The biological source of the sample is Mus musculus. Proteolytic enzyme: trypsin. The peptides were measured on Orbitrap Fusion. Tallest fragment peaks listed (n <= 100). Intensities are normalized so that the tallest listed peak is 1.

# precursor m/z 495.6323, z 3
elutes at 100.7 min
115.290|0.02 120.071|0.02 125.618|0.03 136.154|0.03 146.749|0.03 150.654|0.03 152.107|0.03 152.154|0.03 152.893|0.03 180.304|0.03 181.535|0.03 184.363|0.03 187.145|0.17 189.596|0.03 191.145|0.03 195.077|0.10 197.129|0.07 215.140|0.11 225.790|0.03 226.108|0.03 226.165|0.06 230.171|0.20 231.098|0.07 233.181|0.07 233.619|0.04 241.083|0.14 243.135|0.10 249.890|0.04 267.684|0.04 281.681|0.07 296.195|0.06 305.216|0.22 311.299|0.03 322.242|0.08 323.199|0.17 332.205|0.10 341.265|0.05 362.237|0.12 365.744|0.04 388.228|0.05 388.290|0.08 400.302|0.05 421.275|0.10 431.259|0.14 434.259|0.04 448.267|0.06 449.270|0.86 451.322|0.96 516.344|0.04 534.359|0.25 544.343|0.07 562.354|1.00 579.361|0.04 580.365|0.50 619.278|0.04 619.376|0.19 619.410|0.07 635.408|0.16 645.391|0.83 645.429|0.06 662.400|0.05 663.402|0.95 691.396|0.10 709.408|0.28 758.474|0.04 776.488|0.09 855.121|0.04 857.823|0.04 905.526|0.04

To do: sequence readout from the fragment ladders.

In neutral form, the 3+ precursor at m/z 495.6323 has a mass of 1483.875 Da.

The y series goes from the C-terminus, and its starting value is water plus a proton (19.018):
y1 451.322: +432.304 = K(+304.21)
y2 580.365: +129.043 = E
y3 709.408: +129.043 = E
Last y ion to MH+: 775.47 = residues not identified by this step

b ions: N-terminus first, starting mass one proton (1.007):
b1 362.237: +361.230 = G with the terminal +304.21
b2 449.270: +87.033 = S
b3 562.354: +113.084 = L/I
b4 663.402: +101.048 = T
b5 776.488: +113.086 = L/I
b6 905.526: +129.038 = E
Delta (MH+ - H2O - last b): 561.35 = possibly E + K(+304.21)

This spectrum was matched to (tmtpro)-GSLTLEEK(tmtpro), which has a computed mass of 1483.874 Da. The mass differences alone cannot distinguish L from I.

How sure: 99%
Ions assigned:
451.322: y1
226.165: y1++
580.365: y2
709.408: y3
362.237: b1
449.270: b2
562.354: b3
663.402: b4
776.488: b5
905.526: b6
281.681: y2-H2O++
691.396: y3-H2O
431.259: b2-H2O
544.343: b3-H2O
645.391: b4-H2O
758.474: b5-H2O
421.275: a2
534.359: a3
635.408: a4
187.145: internal LT-CO
197.129: internal LT-H2O
215.140: internal LT
243.135: internal LE
305.216: whole tag